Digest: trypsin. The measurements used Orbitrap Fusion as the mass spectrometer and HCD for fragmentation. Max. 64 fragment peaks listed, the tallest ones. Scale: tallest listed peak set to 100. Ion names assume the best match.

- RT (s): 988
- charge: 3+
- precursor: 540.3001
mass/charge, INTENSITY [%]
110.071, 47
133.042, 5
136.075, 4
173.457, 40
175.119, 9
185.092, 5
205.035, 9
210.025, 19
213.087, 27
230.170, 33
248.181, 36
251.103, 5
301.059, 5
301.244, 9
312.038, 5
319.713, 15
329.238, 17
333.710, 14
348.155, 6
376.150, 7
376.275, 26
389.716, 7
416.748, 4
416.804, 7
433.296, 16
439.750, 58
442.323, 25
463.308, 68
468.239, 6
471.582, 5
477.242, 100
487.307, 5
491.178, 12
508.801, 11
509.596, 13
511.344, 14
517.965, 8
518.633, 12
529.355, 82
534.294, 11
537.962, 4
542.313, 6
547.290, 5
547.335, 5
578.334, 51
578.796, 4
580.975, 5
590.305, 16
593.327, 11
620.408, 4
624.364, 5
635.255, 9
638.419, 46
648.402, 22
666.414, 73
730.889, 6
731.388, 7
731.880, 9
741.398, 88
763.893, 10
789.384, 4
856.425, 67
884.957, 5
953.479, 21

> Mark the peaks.
ion	m/z
y1	376.275
y2	463.308
y3	578.334
y4	741.398
y5	856.425
y6	953.479
y6^2+	477.242
b1	329.238
b2	442.323
b3	529.355
b4	666.414
b4^2+	333.710
b6^2+	439.750
b8^2+	578.796
y6-H2O^2+	468.239
b3-H2O	511.344
b4-H2O	648.402
a1	301.244
a4	638.419
precursor-H2O^3+	534.294
int. PN[Deamidated]-CO	185.092
int. PN[Deamidated]	213.087
int. PN[Deamidated]Y	376.150
int. PN[Deamidated]YD	491.178
imm. H	110.071
imm. Y	136.075
whole tag	230.170

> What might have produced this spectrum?
[TMT6plex]-VISHPN[Deamidated]YDSK[TMT6plex]
Estimated confidence: 99%